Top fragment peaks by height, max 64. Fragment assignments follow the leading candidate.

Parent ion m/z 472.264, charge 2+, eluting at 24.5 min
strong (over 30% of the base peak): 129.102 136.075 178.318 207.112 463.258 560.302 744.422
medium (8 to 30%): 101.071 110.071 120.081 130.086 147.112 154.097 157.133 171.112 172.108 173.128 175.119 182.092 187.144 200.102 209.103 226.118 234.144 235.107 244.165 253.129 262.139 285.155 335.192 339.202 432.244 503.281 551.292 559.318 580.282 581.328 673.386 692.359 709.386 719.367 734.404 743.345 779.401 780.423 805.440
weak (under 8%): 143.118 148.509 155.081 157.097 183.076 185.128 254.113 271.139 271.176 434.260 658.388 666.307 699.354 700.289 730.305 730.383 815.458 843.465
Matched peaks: y1 +K (147.112), y2 +D (262.139), y4 +GL (432.244), y5 +A (503.281), y6 +G (560.302), y7 +L (673.386), y8 +A (744.422), y9 +A (815.458), b2 +QA (200.102), b3 +A (271.139), y1-H2O (129.102), y1-NH3 (130.086), b2-H2O (182.092), b2-NH3 (183.076), b3-H2O (253.129), b3-NH3 (254.113), b7-H2O (551.292), b9-H2O (779.401), a1 (101.071), a2 (172.108), p-H2O++ (463.258), int. LG-CO (143.118), int. AL-CO (157.133), int. LG (171.112), int. AL (185.128)
Call: QAALGAGLDK (confidence 0.99)
Modifications: none
Formula: C40H70N12O14
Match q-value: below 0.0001
Precursor neutral mass: 942.513 Da
Residues the ladder does not order: G7-L8

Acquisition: Experimental condition: organism: Homo sapiens; method: Orbitrap Fusion Lumos, trypsin digest, EThcD. Cleavage enzyme: trypsin. Fragmented using HCD.